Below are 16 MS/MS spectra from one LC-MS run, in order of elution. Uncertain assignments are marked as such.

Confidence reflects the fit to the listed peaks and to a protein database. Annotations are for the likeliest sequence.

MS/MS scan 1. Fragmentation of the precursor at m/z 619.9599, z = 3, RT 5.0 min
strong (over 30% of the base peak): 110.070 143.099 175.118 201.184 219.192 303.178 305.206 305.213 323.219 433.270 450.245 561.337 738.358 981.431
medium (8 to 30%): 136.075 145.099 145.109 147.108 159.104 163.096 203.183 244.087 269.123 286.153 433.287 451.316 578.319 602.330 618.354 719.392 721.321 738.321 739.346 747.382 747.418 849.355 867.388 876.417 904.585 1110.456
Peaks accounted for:
175.118,y1
303.178,y2
450.245,y3
738.321,y5
867.388,y6
981.431,y7
1110.456,y8
433.270,b1
561.337,b2
618.354,b3
747.382,b4
286.153,y2-NH3
721.321,y5-NH3
849.355,y6-H2O
719.392,a4
305.213,tag ion
Possible identities:
1. [iTRAQ8plex]-QQGEENEC[Carbamidomethyl]QFQR as its M+1 isotope (99%)
Theoretical neutral mass: 1855.8426 Da
Share of listed intensity explained: 43%
Bond coverage: 10 of 11
Neutral mass: 1856.858 Da (M+1 peak)

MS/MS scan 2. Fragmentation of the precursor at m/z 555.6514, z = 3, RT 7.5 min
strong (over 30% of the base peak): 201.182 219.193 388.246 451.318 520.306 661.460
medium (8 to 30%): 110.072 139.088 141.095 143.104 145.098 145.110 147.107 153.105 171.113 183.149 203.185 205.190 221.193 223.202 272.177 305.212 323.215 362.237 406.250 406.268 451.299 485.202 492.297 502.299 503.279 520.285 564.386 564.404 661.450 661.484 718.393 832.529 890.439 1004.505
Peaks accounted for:
451.318,y1
564.404,y2
661.460,y3
388.246,y4 2+
832.529,y5
520.306,b2
718.393,b4
890.439,b6
1004.505,b7
502.299,b2-H2O
503.279,b2-NH3
485.202,PTN[Deamidated]GN internal
305.212,tag ion
Possible identities:
1. [iTRAQ8plex]-TNPTN[Deamidated]GNPLK[iTRAQ8plex] (90%)
2. [iTRAQ8plex]-TNPTNGN[Deamidated]PLK[iTRAQ8plex] (5%)
The fragments leave the site open.
Theoretical neutral mass: 1663.9355 Da
Share of listed intensity explained: 45%
Bond coverage: 7 of 9
Protein match: Agglutinin (Ahy_B09g099017, A0A444XSM6)
Protein's organism: Arachis hypogaea
Neutral mass: 1663.932 Da

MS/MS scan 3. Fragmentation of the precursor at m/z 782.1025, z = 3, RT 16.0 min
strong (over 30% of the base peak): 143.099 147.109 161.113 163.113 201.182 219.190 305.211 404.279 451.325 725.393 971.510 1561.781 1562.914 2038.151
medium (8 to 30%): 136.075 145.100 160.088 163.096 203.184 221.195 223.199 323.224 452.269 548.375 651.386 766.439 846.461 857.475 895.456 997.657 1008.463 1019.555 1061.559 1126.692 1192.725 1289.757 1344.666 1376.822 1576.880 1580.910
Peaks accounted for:
451.325,y1
651.386,y3
766.439,y4
895.456,y5
997.657,b3
1126.692,b4
1289.757,b5
1376.822,b6
1576.880,b8
846.461,b9 2+
136.075,immonium Y
305.211,tag ion
Possible identities:
1. [iTRAQ8plex]-FK[iTRAQ8plex]LEYSAEDEAK[iTRAQ8plex] as its M+2 isotope (99%)
Theoretical neutral mass: 2341.2934 Da
Share of listed intensity explained: 26%
Bond coverage: 8 of 11
Neutral mass: 2343.286 Da (M+2 peak)

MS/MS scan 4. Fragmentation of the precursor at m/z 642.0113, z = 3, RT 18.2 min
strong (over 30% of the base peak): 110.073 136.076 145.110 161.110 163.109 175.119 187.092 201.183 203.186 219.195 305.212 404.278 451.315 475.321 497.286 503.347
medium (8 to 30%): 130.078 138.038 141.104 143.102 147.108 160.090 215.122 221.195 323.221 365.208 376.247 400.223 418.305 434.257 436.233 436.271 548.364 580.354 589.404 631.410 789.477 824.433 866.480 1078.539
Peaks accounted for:
451.315,y1
580.354,y2
824.433,y4
404.278,b1
503.347,b2
631.410,b3
789.477,b5
136.076,immonium Y
305.212,tag ion
Possible identities:
1. [iTRAQ8plex]-VVQASFYDEEK[iTRAQ8plex] as its M+1 isotope (90%)
Theoretical neutral mass: 1922.0247 Da
Share of listed intensity explained: 29%
Bond coverage: 7 of 10
Neutral mass: 1923.012 Da (M+1 peak)

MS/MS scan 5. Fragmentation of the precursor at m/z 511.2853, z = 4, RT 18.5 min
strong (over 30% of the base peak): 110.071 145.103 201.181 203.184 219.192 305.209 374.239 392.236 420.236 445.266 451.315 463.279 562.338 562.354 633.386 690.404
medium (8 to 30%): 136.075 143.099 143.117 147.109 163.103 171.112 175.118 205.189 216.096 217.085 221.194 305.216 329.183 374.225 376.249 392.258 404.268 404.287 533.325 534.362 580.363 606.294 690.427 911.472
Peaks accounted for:
451.315,y1
580.363,y2
911.472,y5
463.279,b2
562.354,b3
633.386,b4
690.404,b5
445.266,b2-H2O
534.362,a3
329.183,LSQ internal
Possible identities:
1. [iTRAQ8plex]-SAVAGLSQISEN[Deamidated]EK[iTRAQ8plex] (75%)
2. [iTRAQ8plex]-SAVAGLSQ[Deamidated]ISENEK[iTRAQ8plex] (10%)
The fragments leave the site open.
Neutral mass: 2041.112 Da

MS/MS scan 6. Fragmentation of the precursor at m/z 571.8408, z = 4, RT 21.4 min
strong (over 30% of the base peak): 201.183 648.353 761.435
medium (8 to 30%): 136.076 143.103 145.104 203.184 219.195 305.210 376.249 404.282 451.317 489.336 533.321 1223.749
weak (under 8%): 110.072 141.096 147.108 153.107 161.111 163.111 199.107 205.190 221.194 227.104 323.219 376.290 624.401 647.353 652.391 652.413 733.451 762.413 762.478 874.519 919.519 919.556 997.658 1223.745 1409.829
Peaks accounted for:
451.317,y1
997.658,y3
1223.749,y5
1409.829,y7
404.282,b1
533.321,b2
648.353,b3
761.435,b4
874.519,b5
376.290,a1
199.107,PE-CO internal
227.104,PE internal
305.210,tag ion
Possible identities:
1. [iTRAQ8plex]-VEDLLADPENK[iTRAQ8plex]K[iTRAQ8plex] as its M+1 isotope (99%)
Theoretical neutral mass: 2282.3250 Da
Share of listed intensity explained: 56%
Bond coverage: 8 of 11
Neutral mass: 2283.334 Da (M+1 peak)

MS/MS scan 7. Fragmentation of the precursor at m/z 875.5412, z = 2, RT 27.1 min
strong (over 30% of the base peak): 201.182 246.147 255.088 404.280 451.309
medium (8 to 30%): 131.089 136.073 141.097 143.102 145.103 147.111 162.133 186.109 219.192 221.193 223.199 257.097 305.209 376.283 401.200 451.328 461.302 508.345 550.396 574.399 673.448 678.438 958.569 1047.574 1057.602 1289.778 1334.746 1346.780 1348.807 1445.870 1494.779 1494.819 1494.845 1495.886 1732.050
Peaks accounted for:
550.396,y2
1289.778,y9
1346.780,y10
404.280,b1
461.302,b2
376.283,a1
Possible identities:
1. [iTRAQ8plex]-VGPPSPFTIVK[iTRAQ8plex] (40%)
Neutral mass: 1749.068 Da

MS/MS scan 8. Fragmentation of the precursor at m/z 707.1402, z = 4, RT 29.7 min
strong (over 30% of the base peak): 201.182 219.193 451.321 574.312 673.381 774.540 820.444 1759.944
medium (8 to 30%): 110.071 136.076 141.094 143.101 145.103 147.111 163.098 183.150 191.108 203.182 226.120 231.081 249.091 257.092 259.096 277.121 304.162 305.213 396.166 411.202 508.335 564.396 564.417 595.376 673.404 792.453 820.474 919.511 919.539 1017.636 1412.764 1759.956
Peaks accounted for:
451.321,y1
508.335,y2
595.376,y3
1759.944,y13
574.312,b3
673.381,b4
820.444,b5
919.511,b6
792.453,a5
110.071,immonium H
136.076,immonium Y
305.213,tag ion
Possible identities:
1. [iTRAQ8plex]-PGDVFVFPQGQLHYQVNSGK[iTRAQ8plex] (90%)
Theoretical neutral mass: 2824.5122 Da
Share of listed intensity explained: 39%
Bond coverage: 8 of 19
Protein match: Germin-like protein (Ahy_A09g045604, A0A445BMQ6)
Protein's organism: Arachis hypogaea
Neutral mass: 2824.532 Da

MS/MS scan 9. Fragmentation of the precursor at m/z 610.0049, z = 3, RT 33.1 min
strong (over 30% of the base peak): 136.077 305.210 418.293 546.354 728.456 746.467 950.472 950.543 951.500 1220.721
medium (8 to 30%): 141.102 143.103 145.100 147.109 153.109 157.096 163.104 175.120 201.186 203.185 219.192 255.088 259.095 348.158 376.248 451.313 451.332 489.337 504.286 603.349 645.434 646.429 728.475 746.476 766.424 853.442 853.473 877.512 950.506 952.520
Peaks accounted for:
175.120,y1
504.286,y4
603.349,y5
766.424,y6
853.442,y7
950.506,y8
418.293,b1
546.354,b2
645.434,b3
746.467,b4
877.512,b5
728.456,b4-H2O
348.158,PSY internal
136.077,immonium Y
Possible identities:
1. [iTRAQ8plex]-LQVTMPSYVSLER as its M+1 isotope (99%)
Theoretical neutral mass: 1825.9915 Da
Share of listed intensity explained: 43%
Bond coverage: 10 of 12
Neutral mass: 1826.993 Da (M+1 peak)

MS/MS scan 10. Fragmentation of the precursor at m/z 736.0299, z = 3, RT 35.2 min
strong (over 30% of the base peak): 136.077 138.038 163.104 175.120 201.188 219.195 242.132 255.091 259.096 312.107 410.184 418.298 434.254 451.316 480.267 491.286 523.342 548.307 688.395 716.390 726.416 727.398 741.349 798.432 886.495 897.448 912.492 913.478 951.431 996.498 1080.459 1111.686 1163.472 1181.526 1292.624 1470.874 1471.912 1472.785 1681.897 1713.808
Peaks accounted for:
175.120,y1
480.267,y4
434.254,b1
491.286,b2
951.431,b6
1080.459,b7
1181.526,b8
Possible identities:
1. [iTRAQ8plex]-EGDETDETLNAFVFTGR as its M+1 isotope (65%)
Neutral mass: 2205.068 Da (M+1 peak)

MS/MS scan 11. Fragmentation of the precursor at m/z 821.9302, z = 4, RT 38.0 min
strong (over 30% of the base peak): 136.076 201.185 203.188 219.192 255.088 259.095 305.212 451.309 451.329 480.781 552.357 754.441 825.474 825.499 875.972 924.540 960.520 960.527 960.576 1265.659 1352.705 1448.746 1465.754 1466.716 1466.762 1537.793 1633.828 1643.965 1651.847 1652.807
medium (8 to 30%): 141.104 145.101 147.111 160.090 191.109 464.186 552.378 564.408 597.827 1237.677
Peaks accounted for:
451.309,y1
552.357,y2
754.441,y4
825.474,y5
924.540,y6
960.527,b6
480.781,b6 2+
597.827,b8 2+
1265.659,b9
1352.705,b10
1466.762,b11
1537.793,b12
1652.807,b13
1448.746,b11-H2O
1237.677,a9
305.212,tag ion
Possible identities:
1. [iTRAQ8plex]-SRPTVN[Deamidated]SFASNAN[Deamidated]VFNSNFVAAMTK[iTRAQ8plex] (30%)
2. [iTRAQ8plex]-SRPTVN[Deamidated]SFASNANVFNSNFVAAMTK[iTRAQ8plex] as its M+1 isotope (25%)
3. [iTRAQ8plex]-SRPTVN[Deamidated]SFASNANVFN[Deamidated]SNFVAAMTK[iTRAQ8plex] (15%)
4. [iTRAQ8plex]-SRPTVN[Deamidated]SFASNANVFNSN[Deamidated]FVAAMTK[iTRAQ8plex] (10%)
Neutral mass: 3283.692 Da

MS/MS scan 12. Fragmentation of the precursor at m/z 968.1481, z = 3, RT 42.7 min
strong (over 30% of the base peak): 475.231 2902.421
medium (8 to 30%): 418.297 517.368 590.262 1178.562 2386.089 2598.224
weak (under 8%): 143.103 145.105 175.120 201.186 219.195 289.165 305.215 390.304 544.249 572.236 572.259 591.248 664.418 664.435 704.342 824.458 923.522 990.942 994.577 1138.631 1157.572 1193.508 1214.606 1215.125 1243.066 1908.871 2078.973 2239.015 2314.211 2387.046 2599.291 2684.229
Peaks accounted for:
175.120,y1
289.165,y3
475.231,y5
590.262,y6
1178.562,y11
1908.871,y18
2078.973,y20
2239.015,y21
2386.089,y22
1243.066,y23 2+
418.297,b1
517.368,b2
664.435,b3
824.458,b4
923.522,b5
994.577,b6
1138.631,b8
1214.606,b19 2+
572.236,y6-H2O
390.304,a1
2902.421,prec
305.215,tag ion
Possible identities:
1. [iTRAQ8plex]-LVFC[Carbamidomethyl]VAGSPTC[Carbamidomethyl]LDIGRFDN[Deamidated]GEGGR (99%)
Theoretical neutral mass: 2901.4056 Da
Share of listed intensity explained: 81%
Bond coverage: 12 of 23
Protein match: Uncharacterized protein (Ahy_B05g074262, A0A444YYD4)
Protein's organism: Arachis hypogaea
Neutral mass: 2901.422 Da

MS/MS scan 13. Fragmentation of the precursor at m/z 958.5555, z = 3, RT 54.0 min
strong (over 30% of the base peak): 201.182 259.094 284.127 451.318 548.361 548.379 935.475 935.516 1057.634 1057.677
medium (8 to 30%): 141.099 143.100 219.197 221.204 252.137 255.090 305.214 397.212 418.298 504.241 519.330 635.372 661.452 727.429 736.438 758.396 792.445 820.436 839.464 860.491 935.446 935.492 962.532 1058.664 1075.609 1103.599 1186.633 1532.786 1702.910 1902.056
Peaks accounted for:
451.318,y1
548.379,y2
661.452,y3
1057.677,y7
820.436,b4
935.475,b5
1532.786,b11
1702.910,b13
305.214,tag ion
Possible identities:
1. [iTRAQ8plex]-TLDWDPATLNTLGIPGEILPK[iTRAQ8plex] as its M+1 isotope (85%)
Theoretical neutral mass: 2871.6207 Da
Share of listed intensity explained: 33%
Bond coverage: 8 of 20
Protein match: glycerol kinase (Ahy_A09g045737, A0A445BN08)
Protein's organism: Arachis hypogaea
Neutral mass: 2872.645 Da (M+1 peak)

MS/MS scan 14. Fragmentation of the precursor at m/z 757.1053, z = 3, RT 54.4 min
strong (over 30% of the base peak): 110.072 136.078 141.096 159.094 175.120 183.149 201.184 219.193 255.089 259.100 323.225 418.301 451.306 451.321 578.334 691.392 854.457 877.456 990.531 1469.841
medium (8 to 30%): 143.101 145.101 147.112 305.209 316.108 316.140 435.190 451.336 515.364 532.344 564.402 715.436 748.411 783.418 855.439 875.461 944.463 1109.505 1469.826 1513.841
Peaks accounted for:
451.321,y1
564.402,y2
691.392,b4
854.457,b5
136.078,immonium Y
Possible identities:
1. [iTRAQ8plex]-TGDLYIADAYFGLLK[iTRAQ8plex] as its M+1 isotope (60%)
Neutral mass: 2268.294 Da (M+1 peak)

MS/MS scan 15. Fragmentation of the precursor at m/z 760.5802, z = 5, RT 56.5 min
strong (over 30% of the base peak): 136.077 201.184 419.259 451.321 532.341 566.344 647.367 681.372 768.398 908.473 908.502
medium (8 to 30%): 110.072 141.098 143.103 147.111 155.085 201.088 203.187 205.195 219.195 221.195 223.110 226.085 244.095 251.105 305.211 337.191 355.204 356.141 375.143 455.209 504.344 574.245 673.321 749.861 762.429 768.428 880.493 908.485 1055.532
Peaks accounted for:
451.321,y1
566.344,y2
681.372,y3
768.398,y4
419.259,b1
532.341,b2
647.367,b3
908.473,b5
1055.532,b6
504.344,a2
201.088,AE internal
251.105,SY internal
356.141,SMH internal
455.209,SMHV internal
110.072,immonium H
136.077,immonium Y
305.211,tag ion
Possible identities:
1. [iTRAQ8plex]-NIDNFFAENEMLAFSMHVVPGISYSN[Deamidated]DK[iTRAQ8plex] (90%)
Theoretical neutral mass: 3797.8531 Da
Share of listed intensity explained: 62%
Bond coverage: 9 of 27
Protein match: Catalase (Ahy_A08g037744, A0A445BRP0)
Protein's organism: Arachis hypogaea
Neutral mass: 3797.865 Da

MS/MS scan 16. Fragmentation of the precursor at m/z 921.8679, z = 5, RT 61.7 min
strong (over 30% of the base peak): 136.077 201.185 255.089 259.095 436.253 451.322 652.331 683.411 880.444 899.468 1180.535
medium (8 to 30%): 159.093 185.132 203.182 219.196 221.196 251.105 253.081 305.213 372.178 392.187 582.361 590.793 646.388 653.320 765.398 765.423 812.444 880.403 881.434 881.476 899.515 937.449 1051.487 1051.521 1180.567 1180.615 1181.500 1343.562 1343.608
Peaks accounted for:
451.322,y1
582.361,y2
683.411,y3
812.444,y4
899.468,y5
436.253,b1
652.331,b3
765.423,b4
880.444,b5
937.449,b6
1051.487,b7
1180.535,b8
1343.608,b9
881.476,y5-H2O
136.077,immonium Y
159.093,immonium W
305.213,tag ion
Possible identities:
1. [iTRAQ8plex]-MTDIDGNEYIDYVGSWGPAIIGHADDQVLAALSETMK[iTRAQ8plex] as its M+1 isotope (85%)
Theoretical neutral mass: 4603.2712 Da
Share of listed intensity explained: 60%
Bond coverage: 13 of 36
Protein match: glutamate-1-semialdehyde 2,1-aminomutase (Ahy_A03g016588, A0A445E3R9)
Protein's organism: Arachis hypogaea
Neutral mass: 4604.303 Da (M+1 peak)

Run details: Biological source: Arachis hypogaea. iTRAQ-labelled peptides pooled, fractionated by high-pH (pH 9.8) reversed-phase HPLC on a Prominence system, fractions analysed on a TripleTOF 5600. Conditions of this sample: run type: fraction series; material: shell; extract: high-pH reversed-phase peptide fraction; itraq channels: mixed treatment conditions. The protease used was trypsin. Instrument for these spectra: TripleTOF 5600.